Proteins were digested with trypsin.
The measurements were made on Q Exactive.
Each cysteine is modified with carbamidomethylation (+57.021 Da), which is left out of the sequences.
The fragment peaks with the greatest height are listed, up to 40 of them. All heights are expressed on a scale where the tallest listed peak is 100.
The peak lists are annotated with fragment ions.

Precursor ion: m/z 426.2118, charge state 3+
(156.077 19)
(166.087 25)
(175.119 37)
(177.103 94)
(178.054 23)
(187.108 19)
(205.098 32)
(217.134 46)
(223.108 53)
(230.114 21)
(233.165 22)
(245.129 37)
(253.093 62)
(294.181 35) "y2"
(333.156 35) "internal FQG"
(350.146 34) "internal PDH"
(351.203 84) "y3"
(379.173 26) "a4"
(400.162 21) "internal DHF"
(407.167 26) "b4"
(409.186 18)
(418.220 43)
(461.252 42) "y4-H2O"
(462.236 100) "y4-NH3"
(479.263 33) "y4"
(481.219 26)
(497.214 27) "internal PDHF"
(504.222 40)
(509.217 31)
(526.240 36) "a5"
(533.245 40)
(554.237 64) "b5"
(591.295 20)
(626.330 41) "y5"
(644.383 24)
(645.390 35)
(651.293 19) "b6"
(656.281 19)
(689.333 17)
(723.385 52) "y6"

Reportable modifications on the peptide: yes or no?
No reportable modification.

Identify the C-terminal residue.
K (lysine).

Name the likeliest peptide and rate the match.
GPDHFPFQGFK
Probability correct: 0.99

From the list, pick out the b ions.
b4, b5 and b6.